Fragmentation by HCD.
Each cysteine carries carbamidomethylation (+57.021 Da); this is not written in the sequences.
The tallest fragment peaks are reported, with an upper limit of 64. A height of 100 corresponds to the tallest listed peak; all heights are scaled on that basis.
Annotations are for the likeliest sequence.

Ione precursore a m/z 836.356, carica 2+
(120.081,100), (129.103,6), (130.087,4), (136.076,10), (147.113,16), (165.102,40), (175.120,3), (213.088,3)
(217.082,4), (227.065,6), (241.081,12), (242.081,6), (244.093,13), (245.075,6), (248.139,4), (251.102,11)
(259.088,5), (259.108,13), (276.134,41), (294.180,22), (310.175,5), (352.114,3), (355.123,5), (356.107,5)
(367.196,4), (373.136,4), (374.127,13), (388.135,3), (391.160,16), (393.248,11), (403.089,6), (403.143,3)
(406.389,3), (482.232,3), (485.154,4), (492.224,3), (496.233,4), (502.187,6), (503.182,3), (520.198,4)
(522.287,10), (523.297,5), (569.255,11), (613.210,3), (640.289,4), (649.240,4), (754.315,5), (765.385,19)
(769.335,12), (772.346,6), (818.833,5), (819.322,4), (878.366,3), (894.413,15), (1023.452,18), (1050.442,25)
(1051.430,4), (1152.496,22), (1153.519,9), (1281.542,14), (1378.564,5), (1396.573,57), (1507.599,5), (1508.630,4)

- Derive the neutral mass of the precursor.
  1670.697 Da. Working: subtract the proton mass 1.00728 from the m/z, then multiply by 2.

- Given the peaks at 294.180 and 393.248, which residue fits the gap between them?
  Observed difference: 99.068. Matching residue: valine (V). Residue mass: 99.068.

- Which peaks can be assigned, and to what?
  147.11  y1
294.18  y2
393.25  y3
522.29  y4
765.39  y6
894.41  y7
1023.45  y8
1152.50  y9
1281.54  y10
1396.57  y11
276.13  b2
391.16  b3
520.20  b4
649.24  b5
129.10  y1-H2O
130.09  y1-NH3
1378.56  y11-H2O
754.32  y12-NH3^2
259.11  b2-NH3
374.13  b3-NH3
502.19  b4-H2O
503.18  b4-NH3
1507.60  b12-H2O
248.14  a2
217.08  int DE-CO
227.07  int DE-H2O
244.09  int QD
245.08  int DE
355.12  int QDE-H2O
373.14  int QDE
388.14  int EEE
120.08  imm(F)

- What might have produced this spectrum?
  FQDEEEENEEVFK
Probability correct: 0.99

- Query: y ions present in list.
  y1, y2, y3, y4, y6, y7, y8, y9, y10 and y11.